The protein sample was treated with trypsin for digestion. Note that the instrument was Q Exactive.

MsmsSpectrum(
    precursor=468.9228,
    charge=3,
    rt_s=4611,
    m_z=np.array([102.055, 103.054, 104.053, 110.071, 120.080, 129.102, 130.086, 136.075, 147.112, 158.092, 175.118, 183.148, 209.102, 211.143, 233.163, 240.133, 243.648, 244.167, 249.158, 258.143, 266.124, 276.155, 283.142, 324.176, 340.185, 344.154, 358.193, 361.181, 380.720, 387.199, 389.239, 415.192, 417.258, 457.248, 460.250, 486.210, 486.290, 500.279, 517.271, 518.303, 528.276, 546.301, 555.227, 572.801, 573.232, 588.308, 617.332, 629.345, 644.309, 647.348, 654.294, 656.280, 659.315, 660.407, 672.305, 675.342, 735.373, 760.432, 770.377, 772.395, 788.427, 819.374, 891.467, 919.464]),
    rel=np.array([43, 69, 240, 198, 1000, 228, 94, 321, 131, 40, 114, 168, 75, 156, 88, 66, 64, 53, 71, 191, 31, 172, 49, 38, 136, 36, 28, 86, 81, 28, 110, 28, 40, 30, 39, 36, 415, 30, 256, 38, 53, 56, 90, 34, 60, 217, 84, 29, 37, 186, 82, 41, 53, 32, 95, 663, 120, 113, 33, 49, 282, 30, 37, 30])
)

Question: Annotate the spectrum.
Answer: 147.112 = y(1) +K; 276.155 = y(2) +E; 389.239 = y(3) +L; 486.290 = y(4) +P; 243.648 = y(4)²⁺; 617.332 = y(5) +M; 572.801 = y(9)²⁺; 629.345 = y(10)²⁺ +I; 417.258 = b(3) +FIR; 546.301 = b(4) +E; 675.342 = b(5) +E; 788.427 = b(6) +I; 919.464 = b(7) +M; 129.102 = y(1)-H2O; 130.086 = y(1)-NH3; 258.143 = y(2)-H2O; 233.163 = a(2); 518.303 = a(4); 647.348 = a(5); 760.432 = a(6); 891.467 = a(7); 183.148 = int(PL-CO); 211.143 = int(PL); 340.185 = int(PLE); 415.192 = int(REE); 528.276 = int(IREE); 102.055 = immonium E; 104.053 = immonium M; 120.080 = immonium F

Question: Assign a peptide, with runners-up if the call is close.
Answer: {"FIREEIMPLEK": 0.99}